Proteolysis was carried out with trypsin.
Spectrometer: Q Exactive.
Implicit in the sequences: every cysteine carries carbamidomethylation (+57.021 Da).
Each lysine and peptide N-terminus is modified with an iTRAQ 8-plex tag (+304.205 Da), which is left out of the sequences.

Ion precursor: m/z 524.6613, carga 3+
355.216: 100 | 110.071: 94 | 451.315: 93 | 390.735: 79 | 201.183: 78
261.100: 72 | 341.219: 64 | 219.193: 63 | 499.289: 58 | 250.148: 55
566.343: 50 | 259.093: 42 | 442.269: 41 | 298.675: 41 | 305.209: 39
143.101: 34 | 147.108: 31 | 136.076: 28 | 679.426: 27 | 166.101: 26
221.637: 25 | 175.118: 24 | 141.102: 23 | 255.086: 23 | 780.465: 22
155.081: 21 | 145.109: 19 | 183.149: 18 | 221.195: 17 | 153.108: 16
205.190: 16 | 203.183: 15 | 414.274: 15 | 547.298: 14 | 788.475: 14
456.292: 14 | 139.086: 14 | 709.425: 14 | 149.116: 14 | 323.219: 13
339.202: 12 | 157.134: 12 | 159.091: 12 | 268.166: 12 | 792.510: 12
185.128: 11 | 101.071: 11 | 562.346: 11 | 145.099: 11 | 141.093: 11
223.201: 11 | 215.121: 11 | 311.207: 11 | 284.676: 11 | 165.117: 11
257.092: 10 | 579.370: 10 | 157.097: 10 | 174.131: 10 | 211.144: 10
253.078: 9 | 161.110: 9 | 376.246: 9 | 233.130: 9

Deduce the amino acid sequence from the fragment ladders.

Neutral mass 1570.962 Da (precursor m/z 524.6613, 3+).

Take water plus a proton (19.018) as the start and read the y series from the C-terminus:
y1 451.315: +432.297 = K(+304.21)
y2 566.343: +115.028 = D
y3 679.426: +113.083 = L/I
y4 792.510: +113.084 = L/I
MH+ minus the last y ion: 779.46 = residues left unassigned

Reading from the N-terminal end, the b series starts at a proton (1.007):
b1 442.269: +441.262 = H with the terminal +304.21
b2 499.289: +57.020 = G
b4 709.425: +210.136 = a gap that fits L/I + P (order open)
b5 780.465: +71.040 = A

Reading, N- to C-terminus: HG(210.136 Da)ALLDK (unresolved stretches are given as masses). L = Leu or Ile.

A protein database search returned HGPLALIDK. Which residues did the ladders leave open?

210.136: PL, 210.137 by calculation
Its calculated mass is 1570.966 Da, and the precursor gives 1570.962.

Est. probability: 0.99
What each peak is: imm. H = 110.071 | int GP = 155.081 | int LA-CO = 157.134 | int PL-CO = 183.149 | int LA = 185.128 | int PL = 211.144 | b1++ = 221.637 | b2++ = 250.148 | int GPL = 268.166 | b3++ = 298.675 | tag ion = 305.209 | int GPLA = 339.202 | b4++ = 355.216 | b5++ = 390.735 | a1 = 414.274 | b1 = 442.269 | y1 = 451.315 | b2 = 499.289 | y2 = 566.343 | y3 = 679.426 | b4 = 709.425 | b5 = 780.465 | y4 = 792.510